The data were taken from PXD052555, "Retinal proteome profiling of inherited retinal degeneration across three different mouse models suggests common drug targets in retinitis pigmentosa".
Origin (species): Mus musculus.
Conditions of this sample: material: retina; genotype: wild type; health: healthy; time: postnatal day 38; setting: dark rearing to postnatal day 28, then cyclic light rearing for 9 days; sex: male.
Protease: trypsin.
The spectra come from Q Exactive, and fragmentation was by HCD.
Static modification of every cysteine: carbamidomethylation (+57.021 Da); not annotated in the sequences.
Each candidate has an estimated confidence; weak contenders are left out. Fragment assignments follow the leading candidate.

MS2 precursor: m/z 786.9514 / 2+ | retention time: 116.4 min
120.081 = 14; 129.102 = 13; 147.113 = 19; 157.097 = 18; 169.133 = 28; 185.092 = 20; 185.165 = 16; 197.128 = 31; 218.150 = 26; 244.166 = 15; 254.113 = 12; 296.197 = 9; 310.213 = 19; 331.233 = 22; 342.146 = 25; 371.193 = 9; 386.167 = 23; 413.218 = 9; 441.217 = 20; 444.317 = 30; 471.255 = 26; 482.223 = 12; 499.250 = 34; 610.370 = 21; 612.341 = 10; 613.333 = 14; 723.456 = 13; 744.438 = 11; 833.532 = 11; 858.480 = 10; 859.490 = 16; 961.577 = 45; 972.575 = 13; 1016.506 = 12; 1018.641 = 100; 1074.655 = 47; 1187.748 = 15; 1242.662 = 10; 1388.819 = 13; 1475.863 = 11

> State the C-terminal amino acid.
Lysine [K].

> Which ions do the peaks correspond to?
y1 +K 147.113, y2 +A 218.150, y3 +L 331.233, y4 +L 444.317, y8 961.577, y9 +L 1074.655, y10 +L 1187.748, y12 +SN 1388.819, y13 +S 1475.863, b2 +PS 185.092, b4 +SN 386.167, b5 +L 499.250, b6 +L 612.341, b9 +EQF 1016.506, b11 +IL 1242.662, y1-H2O 129.102, b3-H2O 254.113, b5-NH3 482.223, a2 157.097, a5 471.255, LEQ internal 371.193, Imm-F 120.081

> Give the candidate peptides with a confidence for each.
PSSNLLEQFILLAK - confident, 99%

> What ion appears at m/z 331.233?
Peak m/z 331.233 -> y3: the last 3 residues (LAK), charge 1+.

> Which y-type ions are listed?
y1, y2, y3, y4, y8, y9, y10, y12 and y13.

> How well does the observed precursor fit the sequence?
Compared with the calculated m/z (786.9534), the error amounts to -2.6 ppm.

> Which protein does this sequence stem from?
COP9 signalosome complex subunit 7b (Cops7b, Q8BV13), residues 7 to 20.